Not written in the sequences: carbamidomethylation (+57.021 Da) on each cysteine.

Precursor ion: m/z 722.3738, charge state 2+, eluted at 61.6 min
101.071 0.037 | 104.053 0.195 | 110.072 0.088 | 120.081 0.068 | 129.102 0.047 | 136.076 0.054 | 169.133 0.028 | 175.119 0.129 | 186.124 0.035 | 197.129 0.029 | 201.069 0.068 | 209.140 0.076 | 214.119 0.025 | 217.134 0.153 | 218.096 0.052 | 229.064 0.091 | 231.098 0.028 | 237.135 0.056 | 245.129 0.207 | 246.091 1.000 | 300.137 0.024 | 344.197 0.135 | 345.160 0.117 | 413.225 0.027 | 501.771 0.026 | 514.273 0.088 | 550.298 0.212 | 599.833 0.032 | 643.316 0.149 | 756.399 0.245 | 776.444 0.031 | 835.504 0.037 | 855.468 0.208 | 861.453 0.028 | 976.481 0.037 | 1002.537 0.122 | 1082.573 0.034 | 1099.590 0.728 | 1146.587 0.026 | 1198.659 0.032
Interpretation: MNVPFVIETTHR, 99%
Modifications: none
Molecular formula: C64H102N18O18S
Bond coverage: 9 of 11
Taxon: Myxococcus xanthus
Observed mass: 1442.733 Da
Fragment assignments:
ion	m/z
y1+	175.119
y3+	413.225
y4+	514.273
y5+	643.316
y6+	756.399
y7+	855.468
y8+	1002.537
y8++	501.771
y9+	1099.590
y9++	550.298
y10+	1198.659
y10++	599.833
b2+	246.091
b3+	345.160
b2-NH3+	229.064
a2+	218.096
VP-CO internal	169.133
NV-CO internal	186.124
VP internal	197.129
NV internal	214.119
PF-CO internal	217.134
ET internal	231.098
PF internal	245.129
VPF internal	344.197
imm(M)	104.053
imm(H)	110.072
imm(F)	120.081

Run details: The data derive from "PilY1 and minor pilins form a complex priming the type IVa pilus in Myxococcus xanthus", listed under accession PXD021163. Source organism: Myxococcus xanthus DK 1622. Conditions of this sample: strain: DK1622 derivative. Protease for the digest: trypsin. Measured on Q Exactive.